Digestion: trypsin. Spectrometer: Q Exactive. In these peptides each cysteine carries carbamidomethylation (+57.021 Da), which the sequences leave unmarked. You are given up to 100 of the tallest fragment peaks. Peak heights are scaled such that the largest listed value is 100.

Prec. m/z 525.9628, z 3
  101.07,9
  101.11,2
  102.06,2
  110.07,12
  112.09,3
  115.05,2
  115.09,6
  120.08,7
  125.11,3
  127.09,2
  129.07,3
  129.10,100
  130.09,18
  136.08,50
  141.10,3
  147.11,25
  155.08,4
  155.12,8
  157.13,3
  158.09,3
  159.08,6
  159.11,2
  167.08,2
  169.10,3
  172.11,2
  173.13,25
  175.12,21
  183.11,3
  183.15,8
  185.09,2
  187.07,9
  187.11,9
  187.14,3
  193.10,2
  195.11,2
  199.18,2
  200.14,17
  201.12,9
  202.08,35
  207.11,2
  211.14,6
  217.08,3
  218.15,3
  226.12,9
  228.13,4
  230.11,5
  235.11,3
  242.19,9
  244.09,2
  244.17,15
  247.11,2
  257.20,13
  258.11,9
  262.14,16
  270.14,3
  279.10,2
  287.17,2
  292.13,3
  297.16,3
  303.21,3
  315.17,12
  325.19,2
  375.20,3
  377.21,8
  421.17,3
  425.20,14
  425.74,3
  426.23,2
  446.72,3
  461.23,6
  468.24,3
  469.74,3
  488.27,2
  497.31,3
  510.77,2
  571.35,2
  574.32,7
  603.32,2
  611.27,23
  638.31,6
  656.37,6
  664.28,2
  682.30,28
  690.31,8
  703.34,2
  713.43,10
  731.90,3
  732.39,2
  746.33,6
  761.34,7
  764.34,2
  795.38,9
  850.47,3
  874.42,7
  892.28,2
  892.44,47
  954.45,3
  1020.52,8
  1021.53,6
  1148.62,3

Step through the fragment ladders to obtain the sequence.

For precursor m/z 525.9628 and charge 3+: neutral mass 1574.867 Da.

Series: y; read from: C-terminus; start: water plus a proton (19.018):
y1 147.11: +128.09 = K
y2 262.14: +115.03 = D
y3 425.20: +163.06 = Y
y? 611.27: +186.07 = a gap that fits W, or A + D, or E + G (order open)
y? 682.30: +71.03 = A
y? 795.38: +113.08 = L/I
y? 892.44: +97.06 = P
y? 1148.62: +256.18 = possibly K + K
MH+ - last y ion: 427.25 = a gap, not read here

b ladder (N-terminus first), start = proton (1.007):
b2 201.12: +200.11 = a gap that fits L/I + S, or T + V (order open)
b3 315.17: +114.05 = N

b 315.17 plus y 1148.62 differs from the neutral mass plus two protons by 113.09 = L/I

That gives <gap 200.11>NL<gap 256.18>PLA<gap 186.07>YDK; these steps do not settle the rest. L stands for leucine or isoleucine, which have the same mass.

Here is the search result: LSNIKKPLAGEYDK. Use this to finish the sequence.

The gap of 200.11 is LS, calculated 200.116.
The gap of 256.18 is KK, calculated 256.190.
The gap of 186.07 is GE, calculated 186.064.
Calculated mass 1574.867 Da; observed 1574.867 Da.

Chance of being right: 99%
Fragment assignments: 101.11 Imm-K, 102.06 Imm-E, 129.10 y1-H2O, 130.09 y1-NH3, 136.08 Imm-Y, 147.11 y1, 173.13 a2, 183.11 b2-H2O, 201.12 b2, 258.11 int. AGE, 262.14 y2, 287.17 a3, 297.16 b3-H2O, 315.17 b3, 421.17 int. AGEY, 425.20 y3, 446.72 y8++, 468.24 int. PLAGE, 510.77 y9++, 611.27 y5, 664.28 y6-H2O, 682.30 y6, 731.90 y13++, 795.38 y7, 874.42 y8-H2O, 892.44 y8, 1148.62 y10